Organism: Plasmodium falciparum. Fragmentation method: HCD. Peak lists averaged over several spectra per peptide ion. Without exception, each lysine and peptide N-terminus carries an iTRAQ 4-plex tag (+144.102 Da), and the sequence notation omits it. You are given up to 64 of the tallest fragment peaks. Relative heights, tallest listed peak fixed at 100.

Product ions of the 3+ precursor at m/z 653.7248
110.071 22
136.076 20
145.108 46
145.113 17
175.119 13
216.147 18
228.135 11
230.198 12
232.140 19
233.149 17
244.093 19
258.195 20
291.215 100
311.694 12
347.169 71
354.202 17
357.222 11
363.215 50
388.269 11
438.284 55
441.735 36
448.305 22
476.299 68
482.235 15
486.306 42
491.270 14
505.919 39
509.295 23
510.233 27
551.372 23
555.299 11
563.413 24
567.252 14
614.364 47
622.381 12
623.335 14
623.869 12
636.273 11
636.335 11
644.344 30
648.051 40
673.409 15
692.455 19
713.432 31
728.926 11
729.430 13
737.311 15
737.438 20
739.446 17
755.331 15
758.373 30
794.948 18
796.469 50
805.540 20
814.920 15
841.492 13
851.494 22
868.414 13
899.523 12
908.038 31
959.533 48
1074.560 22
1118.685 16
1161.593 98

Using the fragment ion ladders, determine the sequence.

Taking the precursor at m/z 653.7248 with its charge of 3+, we get a neutral mass of 1958.153 Da.

For the y series, read from the C-terminus and start from water plus a proton (19.018):
y1 291.215: +272.197 = K(+144.10)
y2 563.413: +272.198 = K(+144.10)
y3 692.455: +129.042 = E
y4 805.540: +113.085 = L/I
y? 1118.685: +313.145 = residues left unassigned
From the last y ion to the intact peptide (MH+): 840.47 = residues left unassigned

Reading from the N-terminal end, the b series starts at a proton (1.007):
b1 258.195: +257.188 = L/I with the terminal +144.10
b3 486.306: +228.111 = possibly D + L/I, or E + V, or M + P (order not shown)
b4 614.364: +128.058 = Q
b5 713.432: +99.068 = V
b6 841.492: +128.060 = Q

Partial sequence: L(228.111 Da)QVQ(313.145 Da)LEKK. L is written for L/I.

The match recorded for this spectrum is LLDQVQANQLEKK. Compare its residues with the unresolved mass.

LD accounts for the 228.111 gap (calc. 228.111).
ANQ accounts for the 313.145 gap (calc. 313.139).
Its calculated mass is 1958.153 Da, and the precursor gives 1958.153.

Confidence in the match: 99%
Assigned peaks: {"tag ion": 145.108, "a1": 230.198, "b1": 258.195, "y1": 291.215, "b3": 486.306, "y2": 563.413, "b4": 614.364, "y8++": 623.869, "p-NH3+++": 648.051, "y9++": 673.409, "y3": 692.455, "b5": 713.432, "y10-NH3++": 728.926, "y10-NH3++ 13C": 729.430, "y10++": 737.438, "y11++": 794.948, "y4": 805.540, "b6": 841.492, "y12++": 851.494, "y7": 1118.685}